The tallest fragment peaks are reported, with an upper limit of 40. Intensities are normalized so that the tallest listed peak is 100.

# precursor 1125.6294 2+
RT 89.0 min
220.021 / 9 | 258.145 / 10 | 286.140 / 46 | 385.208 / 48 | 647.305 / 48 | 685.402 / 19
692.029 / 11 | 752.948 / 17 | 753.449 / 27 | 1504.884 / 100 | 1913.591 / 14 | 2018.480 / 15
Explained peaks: y6+ 685.40 | y14+ 1504.88 | y14++ 752.95 | b2+ +(+57.02)-VE 286.14 | b3+ +V 385.21 | b5+ +FD 647.31 | a2+ 258.15 | y14++ M+1 753.45
Candidate peptides:
- (+57.02)-VEVFDVPGPVLDLKPVVTNR (confidence 35%)
Measured neutral mass: 2249.244 Da

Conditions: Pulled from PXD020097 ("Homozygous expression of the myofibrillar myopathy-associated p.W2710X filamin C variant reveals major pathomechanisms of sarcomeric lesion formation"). The sample is from Mus musculus. Sample conditions: material: soleus muscle fiber sarcoplasm, laser-microdissected; extract: tryptic digest. Peptides were produced with trypsin as the protease. Source instrument: Q Exactive.